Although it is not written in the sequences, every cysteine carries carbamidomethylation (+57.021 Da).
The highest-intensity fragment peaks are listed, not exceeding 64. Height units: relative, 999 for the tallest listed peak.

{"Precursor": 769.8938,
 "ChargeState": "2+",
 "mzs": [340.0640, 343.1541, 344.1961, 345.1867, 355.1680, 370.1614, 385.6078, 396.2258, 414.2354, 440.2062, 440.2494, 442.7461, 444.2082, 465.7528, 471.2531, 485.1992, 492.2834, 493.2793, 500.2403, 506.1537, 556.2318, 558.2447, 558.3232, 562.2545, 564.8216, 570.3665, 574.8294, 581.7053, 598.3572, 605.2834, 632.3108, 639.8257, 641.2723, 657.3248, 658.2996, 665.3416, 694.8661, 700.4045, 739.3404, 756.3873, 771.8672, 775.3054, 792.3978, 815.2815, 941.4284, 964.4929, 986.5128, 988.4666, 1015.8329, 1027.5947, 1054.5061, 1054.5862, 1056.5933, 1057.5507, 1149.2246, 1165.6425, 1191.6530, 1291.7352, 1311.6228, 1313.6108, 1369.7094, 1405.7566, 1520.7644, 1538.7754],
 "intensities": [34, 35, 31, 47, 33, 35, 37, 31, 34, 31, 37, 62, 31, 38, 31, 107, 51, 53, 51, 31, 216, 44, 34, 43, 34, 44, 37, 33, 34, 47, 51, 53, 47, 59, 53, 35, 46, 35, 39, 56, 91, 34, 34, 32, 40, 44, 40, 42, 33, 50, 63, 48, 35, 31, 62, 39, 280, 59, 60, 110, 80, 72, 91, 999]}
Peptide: KVADALTNAVAHVDD
Match confidence: 99%
Monoisotopic mass: 1537.7736 Da
Precursor mass error: -0.4 ppm
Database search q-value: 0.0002
Taxon: Homo sapiens
Measured neutral mass: 1537.773 Da
Termini: one end was not made by the enzyme
Order not shown by the fragments: K1-V2, A3-D4, T7-A9, V13-D14
Annotation:
396.23 → b4-H2O
414.24 → b4
442.75 → b9++
485.20 → y4
492.28 → b10++
556.23 → y5
598.36 → b6
694.87 → b14-NH3++
941.43 → y9
1054.51 → y10
1054.59 → b11
1191.65 → b12
1311.62 → y13
1405.76 → b14
1538.78 → p

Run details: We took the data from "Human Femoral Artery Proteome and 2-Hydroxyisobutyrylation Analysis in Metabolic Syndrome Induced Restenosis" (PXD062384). Biological source: Homo sapiens. Proteins were digested with trypsin. Acquired on timsTOF Pro. The peak lists were processed by MaxQuant, which moves fragments of known charge to their 1+ m/z.